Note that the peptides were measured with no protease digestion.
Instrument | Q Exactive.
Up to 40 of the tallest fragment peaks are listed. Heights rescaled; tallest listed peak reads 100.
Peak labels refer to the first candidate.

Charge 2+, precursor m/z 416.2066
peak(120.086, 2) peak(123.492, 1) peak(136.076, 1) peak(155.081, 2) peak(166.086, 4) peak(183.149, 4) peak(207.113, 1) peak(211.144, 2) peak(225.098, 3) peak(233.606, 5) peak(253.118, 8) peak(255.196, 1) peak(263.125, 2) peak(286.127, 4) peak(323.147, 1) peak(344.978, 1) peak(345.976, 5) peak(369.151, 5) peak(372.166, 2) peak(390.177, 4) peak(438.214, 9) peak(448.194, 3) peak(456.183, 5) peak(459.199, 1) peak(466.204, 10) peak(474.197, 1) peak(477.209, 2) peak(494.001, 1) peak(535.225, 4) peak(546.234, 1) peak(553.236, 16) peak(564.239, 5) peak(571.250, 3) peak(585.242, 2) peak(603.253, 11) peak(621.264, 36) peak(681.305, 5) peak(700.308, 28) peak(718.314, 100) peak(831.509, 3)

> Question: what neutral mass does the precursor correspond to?
The m/z less the proton mass (1.00728), all multiplied by 2, is 830.399 Da.

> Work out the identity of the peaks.
y1 (166.09), y2 (253.12), y3 (390.18), y4 (477.21), y5 (564.24), y6 (621.26), y7 (718.31), b2 (211.14), y3-H2O (372.17), y4-H2O (459.20), y5-H2O (546.23), y6-H2O (603.25), y7-H2O (700.31), a2 (183.15), int(PG) (155.08), int(SH) (225.10), int(GSSH) (369.15), int(PGSSH) (466.20), int(PGSSHS) (553.24)

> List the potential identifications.
LPGSSHSF
Conf.: 0.99

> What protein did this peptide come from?
RNA polymerase II-associated protein 1 (RPAP1, Q9BWH6), residues 197 to 204.

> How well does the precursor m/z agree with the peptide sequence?
The m/z calculates to 416.2034, so the error is +7.7 ppm.